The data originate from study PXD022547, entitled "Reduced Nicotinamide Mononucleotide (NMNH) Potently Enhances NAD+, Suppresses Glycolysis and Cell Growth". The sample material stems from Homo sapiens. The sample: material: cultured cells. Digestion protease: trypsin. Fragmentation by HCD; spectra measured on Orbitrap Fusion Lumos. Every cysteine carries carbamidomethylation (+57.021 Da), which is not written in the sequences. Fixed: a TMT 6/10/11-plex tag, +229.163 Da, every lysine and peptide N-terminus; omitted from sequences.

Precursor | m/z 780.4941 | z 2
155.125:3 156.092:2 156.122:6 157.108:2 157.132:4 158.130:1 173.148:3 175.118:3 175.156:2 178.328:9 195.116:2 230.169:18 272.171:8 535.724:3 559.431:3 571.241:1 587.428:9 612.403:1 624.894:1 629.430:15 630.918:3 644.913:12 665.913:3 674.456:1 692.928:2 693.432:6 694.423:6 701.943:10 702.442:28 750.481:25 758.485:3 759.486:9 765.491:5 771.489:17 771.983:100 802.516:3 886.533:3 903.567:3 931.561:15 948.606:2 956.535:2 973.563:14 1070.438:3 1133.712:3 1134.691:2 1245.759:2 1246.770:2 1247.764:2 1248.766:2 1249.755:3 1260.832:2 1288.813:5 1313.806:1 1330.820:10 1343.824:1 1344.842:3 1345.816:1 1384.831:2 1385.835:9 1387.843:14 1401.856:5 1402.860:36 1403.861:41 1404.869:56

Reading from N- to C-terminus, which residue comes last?
It is arginine (R).

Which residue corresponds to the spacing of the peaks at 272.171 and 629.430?
That is a gap of 357.259, so it matches lysine (K) with a TMT 6/10/11-plex tag (residue mass 357.258).

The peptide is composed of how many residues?
7 amino acid residues.

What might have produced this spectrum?
KSQEKPR [secure]

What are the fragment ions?
m/z 157.108: y1-18
m/z 175.118: y1
m/z 230.169: tag ion
m/z 272.171: y2
m/z 559.431: a1
m/z 587.428: b1
m/z 612.403: y3-17
m/z 629.430: y3
m/z 644.913: b5^2+
m/z 674.456: b2
m/z 693.432: b6^2+
m/z 771.489: prec-18^2+
m/z 771.983: prec-17^2+
m/z 802.516: b3
m/z 886.533: y5
m/z 903.567: a4
m/z 931.561: b4
m/z 956.535: y6-17
m/z 973.563: y6
m/z 1260.832: a5
m/z 1288.813: b5

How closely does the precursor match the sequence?
Compared with the calculated m/z (780.4955), the error amounts to -1.7 ppm.

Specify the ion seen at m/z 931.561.
For m/z 931.561, the assignment is b4: the first 4 residues (KSQE), charge 1+.